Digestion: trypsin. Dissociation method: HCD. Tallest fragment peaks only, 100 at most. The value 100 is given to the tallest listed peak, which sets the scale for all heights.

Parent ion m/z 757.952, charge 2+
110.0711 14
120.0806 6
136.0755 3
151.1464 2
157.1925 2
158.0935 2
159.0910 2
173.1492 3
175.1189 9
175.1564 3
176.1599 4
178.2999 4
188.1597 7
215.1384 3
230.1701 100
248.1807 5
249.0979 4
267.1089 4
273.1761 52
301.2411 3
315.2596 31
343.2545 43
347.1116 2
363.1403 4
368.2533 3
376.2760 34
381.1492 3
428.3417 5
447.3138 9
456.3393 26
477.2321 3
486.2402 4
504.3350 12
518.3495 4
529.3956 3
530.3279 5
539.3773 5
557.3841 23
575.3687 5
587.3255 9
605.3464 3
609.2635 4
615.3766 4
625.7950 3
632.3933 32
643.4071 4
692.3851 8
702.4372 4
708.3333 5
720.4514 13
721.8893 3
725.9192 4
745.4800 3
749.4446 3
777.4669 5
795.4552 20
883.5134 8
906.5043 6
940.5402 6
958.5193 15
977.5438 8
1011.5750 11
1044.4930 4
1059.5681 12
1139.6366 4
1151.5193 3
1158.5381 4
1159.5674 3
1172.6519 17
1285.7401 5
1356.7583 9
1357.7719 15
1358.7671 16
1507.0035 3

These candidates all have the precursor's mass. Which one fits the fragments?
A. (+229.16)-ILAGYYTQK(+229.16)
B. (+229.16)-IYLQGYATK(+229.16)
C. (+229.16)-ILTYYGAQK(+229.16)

Select C ((+229.16)-ILTYYGAQK(+229.16)). Matched b and y ion counts: 8 for A, 4 for B and 16 for C.

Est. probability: 0.99
Fragment ions: Imm-Y 136.0755, internal LT 215.1384, intact tag 230.1701, a1 315.2596, b1 343.2545, y1 376.2760, a2 428.3417, b2 456.3393, y2 504.3350, a3 529.3956, b3-H2O 539.3773, b3 557.3841, y3 575.3687, y4 632.3933, b4-H2O 702.4372, b4 720.4514, precursor-NH3++ 749.4446, y5 795.4552, b5 883.5134, b6 940.5402, y6 958.5193, b7 1011.5750, y7 1059.5681, b8 1139.6366, y8 1172.6519